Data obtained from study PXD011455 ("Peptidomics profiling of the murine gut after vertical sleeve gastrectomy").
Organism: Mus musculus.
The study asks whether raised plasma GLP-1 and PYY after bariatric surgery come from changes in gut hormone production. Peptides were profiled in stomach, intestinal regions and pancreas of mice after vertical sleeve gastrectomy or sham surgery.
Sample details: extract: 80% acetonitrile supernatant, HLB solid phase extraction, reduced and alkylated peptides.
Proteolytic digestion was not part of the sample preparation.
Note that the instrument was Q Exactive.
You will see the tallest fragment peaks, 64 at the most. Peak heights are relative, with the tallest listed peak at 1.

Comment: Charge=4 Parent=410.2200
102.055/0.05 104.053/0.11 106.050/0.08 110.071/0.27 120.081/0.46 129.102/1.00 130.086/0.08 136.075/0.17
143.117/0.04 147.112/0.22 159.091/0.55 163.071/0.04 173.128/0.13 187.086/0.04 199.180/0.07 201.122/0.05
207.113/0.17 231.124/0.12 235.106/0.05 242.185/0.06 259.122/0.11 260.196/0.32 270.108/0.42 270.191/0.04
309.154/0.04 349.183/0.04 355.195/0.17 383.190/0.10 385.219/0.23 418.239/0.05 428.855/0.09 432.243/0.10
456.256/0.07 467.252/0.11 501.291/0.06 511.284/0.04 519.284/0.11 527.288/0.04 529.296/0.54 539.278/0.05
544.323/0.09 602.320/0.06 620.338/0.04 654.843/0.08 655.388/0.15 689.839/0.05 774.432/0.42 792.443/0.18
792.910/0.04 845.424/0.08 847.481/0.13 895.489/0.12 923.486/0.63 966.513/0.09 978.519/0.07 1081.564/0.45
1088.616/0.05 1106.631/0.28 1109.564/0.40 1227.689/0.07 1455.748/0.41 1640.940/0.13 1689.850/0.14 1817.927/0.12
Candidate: RLDAAKHMWPGDIK
Reliability: high
Not ruled out: none found
Elemental formula: C73H116N22O19S
Theoretical neutral mass: 1636.8508 Da
Error: +0.1 ppm
Share of listed intensity explained: 62%
Observed mass: 1636.851 Da
Assignments: 104.053 [Imm-M], 110.071 [Imm-H], 129.102 [y1-H2O], 130.086 [y1-NH3], 147.112 [y1], 159.091 [Imm-W], 242.185 [y2-H2O], 260.196 [y2], 270.108 [int PGD], 270.191 [b2], 349.183 [y6-H2O²⁺], 383.190 [int PGDI], 385.219 [b3], 432.243 [y4], 456.256 [b4], 511.284 [y5-H2O], 527.288 [b5], 529.296 [y5], 655.388 [b6], 689.839 [b12²⁺], 774.432 [b7-H2O], 792.443 [b7], 895.489 [a8], 923.486 [b8], 1081.564 [a9], 1109.564 [b9]